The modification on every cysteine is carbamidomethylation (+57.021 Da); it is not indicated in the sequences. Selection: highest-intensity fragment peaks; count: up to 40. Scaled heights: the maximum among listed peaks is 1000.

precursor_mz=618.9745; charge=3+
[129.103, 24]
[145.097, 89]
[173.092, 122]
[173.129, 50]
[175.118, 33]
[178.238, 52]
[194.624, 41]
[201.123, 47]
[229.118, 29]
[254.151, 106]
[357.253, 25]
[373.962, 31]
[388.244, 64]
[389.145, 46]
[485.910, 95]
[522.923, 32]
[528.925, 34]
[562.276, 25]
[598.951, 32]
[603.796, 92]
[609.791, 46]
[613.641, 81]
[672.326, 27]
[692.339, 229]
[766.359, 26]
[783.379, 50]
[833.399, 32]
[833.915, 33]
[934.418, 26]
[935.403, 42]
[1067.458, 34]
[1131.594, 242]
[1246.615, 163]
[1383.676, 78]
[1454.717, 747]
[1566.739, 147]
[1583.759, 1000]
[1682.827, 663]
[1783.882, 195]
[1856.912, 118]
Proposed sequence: ATVEAHDTVELWDGRR [very strong]
Modified residues: none | Formula: C79H123N25O27 | Calculated mass: 1853.9020 Da | Error: -0.2 ppm | Share of listed intensity explained: 82% | Protein: Cation-transporting ATPase (LOC113498179, A0A7E5W062) | Neutral mass: 1853.902 Da | Order not fixed by the main ion series: T8-D13, G14-R15
Peaks accounted for: 175.12: y1+ +R; 388.24: y3+ +GR; 194.62: y3++; 1131.59: y9+; 1246.62: y10+ +D; 1383.68: y11+ +H; 692.34: y11++; 1454.72: y12+ +A; 1583.76: y13+ +E; 1682.83: y14+ +V; 1783.88: y15+ +T; 173.09: b2+ +AT; 672.33: y5-NH3+; 1566.74: y13-NH3+; 783.38: y13-H2O++; 833.40: y14-NH3++; 254.15: b3-H2O+; 145.10: a2+; 173.13: internal TV-CO; 201.12: internal TV; 229.12: internal VE

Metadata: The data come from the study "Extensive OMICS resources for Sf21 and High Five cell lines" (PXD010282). Species listed for the study: Spodoptera frugiperda and Trichoplusia ni. Conditions of this sample: strain: High Five; material: cells; extract: tryptic peptides, high pH reversed-phase prefractionated; method: MaxQuant Andromeda peak list, HCD FTMS. Digestion of the proteins employed trypsin. Peaks come from MaxQuant's processed lists, in which most multiply charged fragments are given as 1+.